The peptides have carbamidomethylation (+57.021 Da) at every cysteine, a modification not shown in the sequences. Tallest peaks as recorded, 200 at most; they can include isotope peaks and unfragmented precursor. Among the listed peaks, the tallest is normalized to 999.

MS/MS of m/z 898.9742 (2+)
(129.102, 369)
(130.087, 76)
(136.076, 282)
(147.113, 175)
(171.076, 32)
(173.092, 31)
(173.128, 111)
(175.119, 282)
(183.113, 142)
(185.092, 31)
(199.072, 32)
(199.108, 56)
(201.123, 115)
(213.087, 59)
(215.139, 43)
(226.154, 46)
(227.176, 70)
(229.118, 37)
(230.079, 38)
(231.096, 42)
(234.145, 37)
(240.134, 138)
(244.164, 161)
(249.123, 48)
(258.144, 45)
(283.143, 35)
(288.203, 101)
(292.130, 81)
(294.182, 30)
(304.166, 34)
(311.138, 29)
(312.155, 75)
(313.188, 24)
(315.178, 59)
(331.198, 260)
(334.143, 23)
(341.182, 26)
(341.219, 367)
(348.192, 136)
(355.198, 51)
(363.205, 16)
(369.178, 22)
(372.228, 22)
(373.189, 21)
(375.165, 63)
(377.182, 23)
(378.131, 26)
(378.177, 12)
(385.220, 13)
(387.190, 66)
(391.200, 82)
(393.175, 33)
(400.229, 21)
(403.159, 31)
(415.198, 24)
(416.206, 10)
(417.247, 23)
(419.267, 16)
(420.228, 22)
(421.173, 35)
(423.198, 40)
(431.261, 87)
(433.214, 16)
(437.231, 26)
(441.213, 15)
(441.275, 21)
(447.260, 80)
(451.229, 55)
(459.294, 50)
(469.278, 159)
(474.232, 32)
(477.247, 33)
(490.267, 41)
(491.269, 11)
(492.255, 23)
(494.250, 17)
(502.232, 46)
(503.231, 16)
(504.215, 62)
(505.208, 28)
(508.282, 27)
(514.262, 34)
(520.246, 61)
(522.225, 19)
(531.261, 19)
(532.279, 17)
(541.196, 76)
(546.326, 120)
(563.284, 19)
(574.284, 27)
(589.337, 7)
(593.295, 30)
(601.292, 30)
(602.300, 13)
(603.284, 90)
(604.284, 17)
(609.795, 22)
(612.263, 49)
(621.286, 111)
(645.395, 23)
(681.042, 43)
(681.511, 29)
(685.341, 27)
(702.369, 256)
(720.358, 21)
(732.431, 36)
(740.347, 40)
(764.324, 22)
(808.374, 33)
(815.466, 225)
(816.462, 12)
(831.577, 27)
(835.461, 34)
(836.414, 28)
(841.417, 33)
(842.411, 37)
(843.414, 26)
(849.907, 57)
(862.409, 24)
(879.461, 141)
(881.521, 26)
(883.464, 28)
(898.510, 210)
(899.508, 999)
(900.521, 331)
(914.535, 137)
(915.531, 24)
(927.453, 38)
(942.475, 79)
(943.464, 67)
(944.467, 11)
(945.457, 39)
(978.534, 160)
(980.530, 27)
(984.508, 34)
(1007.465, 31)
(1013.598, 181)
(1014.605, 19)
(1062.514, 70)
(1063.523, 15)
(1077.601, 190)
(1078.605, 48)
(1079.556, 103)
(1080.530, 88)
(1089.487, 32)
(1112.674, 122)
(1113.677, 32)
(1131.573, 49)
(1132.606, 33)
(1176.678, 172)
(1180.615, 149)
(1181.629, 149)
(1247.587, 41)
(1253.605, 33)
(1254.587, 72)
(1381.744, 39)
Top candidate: VTESGFVVVM(ox)SVSKPSK
Chance of being right: 99%
Modifications: oxidation on M10; Formula: C79H133N19O26S; Monoisotopic mass: 1795.9390 Da; Precursor mass error: -2.9 ppm; Intensity explained: 33%; Cleavages seen: 12 of 16; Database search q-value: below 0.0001; From protein: UV excision repair protein RAD23 (Rad23, A9CBJ4); Residues: 63-79; Taxon: Schistosoma mansoni; Order not fixed by the main ion series: V1-T2, E3-F6
Assignments: 147.11 y1, 234.15 y2, 331.20 y3, 459.29 y4, 546.33 y5, 645.40 y6, 732.43 y7, 879.46 y8, 978.53 y9, 1077.60 y10, 1176.68 y11, 201.12 b2, 621.29 b6, 720.36 b7, 129.10 y1-18, 130.09 y1-17, 313.19 y3-18, 815.47 y8-64, 914.54 y9-64, 1013.60 y10-64, 1112.67 y11-64, 183.11 b2-18, 312.16 b3-18, 603.28 b6-18, 173.13 a2, 593.30 a6, 292.13 internal-SGF, 304.17 internal-GFV, 334.14 internal-VM(ox)S, 391.20 internal-SGFV, 421.17 internal-ESGF, 433.21 internal-VVM(ox)S, 604.28 b6-18 M+1, 816.46 y8-64 M+1, 915.53 y9-64 M+1, 1014.61 y10-64 M+1, 1078.61 y10 M+1, 1113.68 y11-64 M+1

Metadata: Organism(s): Schistosoma mansoni. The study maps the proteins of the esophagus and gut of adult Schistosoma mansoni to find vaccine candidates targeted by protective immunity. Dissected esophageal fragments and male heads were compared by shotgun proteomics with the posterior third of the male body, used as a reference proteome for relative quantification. Recorded for this sample: material: male posterior third (back end); time: adult, 45 days after mouse infection; sex: male. Proteolytic enzyme: trypsin.